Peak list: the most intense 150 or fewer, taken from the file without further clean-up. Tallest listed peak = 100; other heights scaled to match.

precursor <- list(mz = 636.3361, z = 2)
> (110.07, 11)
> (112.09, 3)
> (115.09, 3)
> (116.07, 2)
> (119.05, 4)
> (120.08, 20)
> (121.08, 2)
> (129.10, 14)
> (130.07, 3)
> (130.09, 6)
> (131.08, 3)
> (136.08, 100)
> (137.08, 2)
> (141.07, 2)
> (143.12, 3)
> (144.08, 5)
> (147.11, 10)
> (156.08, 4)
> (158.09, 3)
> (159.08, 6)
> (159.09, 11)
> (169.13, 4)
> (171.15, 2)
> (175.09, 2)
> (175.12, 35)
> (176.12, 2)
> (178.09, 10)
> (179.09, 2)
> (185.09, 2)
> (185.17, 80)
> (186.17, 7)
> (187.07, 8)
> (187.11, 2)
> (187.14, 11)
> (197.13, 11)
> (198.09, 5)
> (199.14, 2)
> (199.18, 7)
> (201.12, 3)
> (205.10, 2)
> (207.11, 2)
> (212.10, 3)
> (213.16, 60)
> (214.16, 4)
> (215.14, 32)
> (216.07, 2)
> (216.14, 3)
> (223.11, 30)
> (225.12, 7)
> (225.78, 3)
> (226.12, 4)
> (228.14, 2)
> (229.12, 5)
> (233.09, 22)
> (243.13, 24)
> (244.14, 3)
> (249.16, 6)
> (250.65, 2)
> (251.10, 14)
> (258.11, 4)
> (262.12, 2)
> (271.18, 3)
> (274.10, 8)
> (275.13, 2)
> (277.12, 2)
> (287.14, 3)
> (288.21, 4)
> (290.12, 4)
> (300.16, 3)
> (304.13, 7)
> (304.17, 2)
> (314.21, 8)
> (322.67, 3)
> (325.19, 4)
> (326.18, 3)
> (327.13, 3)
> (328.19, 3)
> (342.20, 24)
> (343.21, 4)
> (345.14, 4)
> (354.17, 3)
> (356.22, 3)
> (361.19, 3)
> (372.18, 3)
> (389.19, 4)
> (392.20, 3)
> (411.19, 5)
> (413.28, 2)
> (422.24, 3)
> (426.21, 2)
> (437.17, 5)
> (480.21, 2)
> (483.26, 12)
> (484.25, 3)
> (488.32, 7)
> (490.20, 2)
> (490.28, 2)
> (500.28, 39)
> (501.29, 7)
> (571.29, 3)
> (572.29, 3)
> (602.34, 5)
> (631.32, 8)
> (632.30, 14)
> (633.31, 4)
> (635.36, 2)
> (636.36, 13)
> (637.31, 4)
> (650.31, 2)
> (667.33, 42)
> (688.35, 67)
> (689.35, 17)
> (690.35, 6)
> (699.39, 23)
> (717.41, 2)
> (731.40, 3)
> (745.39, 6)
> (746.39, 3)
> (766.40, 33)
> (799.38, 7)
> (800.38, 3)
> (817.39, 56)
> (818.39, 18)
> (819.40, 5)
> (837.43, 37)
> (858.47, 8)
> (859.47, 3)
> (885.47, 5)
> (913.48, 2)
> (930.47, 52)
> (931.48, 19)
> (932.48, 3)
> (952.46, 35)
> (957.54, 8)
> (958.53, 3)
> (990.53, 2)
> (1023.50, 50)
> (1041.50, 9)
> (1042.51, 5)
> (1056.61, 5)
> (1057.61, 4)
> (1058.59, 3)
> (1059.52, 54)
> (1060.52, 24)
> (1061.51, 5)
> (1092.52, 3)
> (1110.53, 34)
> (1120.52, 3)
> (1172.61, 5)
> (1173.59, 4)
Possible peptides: {"VLELEGMPVER": "99%"}
Molecular formula: C55H94N14O18S
Calculated monoisotopic mass: 1270.6591 Da
Precursor error: -1.2 ppm
Share of listed intensity explained: 42%
Bond coverage: 9 of 10
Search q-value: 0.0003
Precursor neutral mass: 1270.658 Da
Interpreted peaks: immonium R-NH3 = 112.09 | y1-NH3+ = 158.09 | y1+ = 175.12 | y1+ M+1 = 176.12 | a2+ = 185.17 | a2+ M+1 = 186.17 | b2+ = 213.16 | b2+ M+1 = 214.16 | y2-NH3+ = 287.14 | internal LEG = 300.16 | y2+ = 304.17 | a3+ = 314.21 | b3+ = 342.20 | b3+ M+1 = 343.21 | internal ELE-H2O = 354.17 | internal LEL = 356.22 | internal ELE = 372.18 | y4-NH3+ = 483.26 | y4+ = 500.28 | y4+ M+1 = 501.29 | y5+ = 631.32 | y6+ = 688.35 | y6+ M+1 = 689.35 | y6+ M+2 = 690.35 | y7-H2O+ = 799.38 | y7-H2O+ M+1 = 800.38 | y7+ = 817.39 | y7+ M+1 = 818.39 | y7+ M+2 = 819.40 | y8+ = 930.47 | y8+ M+1 = 931.48 | y8+ M+2 = 932.48 | y9-H2O+ = 1041.50 | y9-H2O+ M+1 = 1042.51 | y9+ = 1059.52 | y9+ M+1 = 1060.52 | y10+ = 1172.61

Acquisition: Digest: trypsin. The fragmentation method was HCD.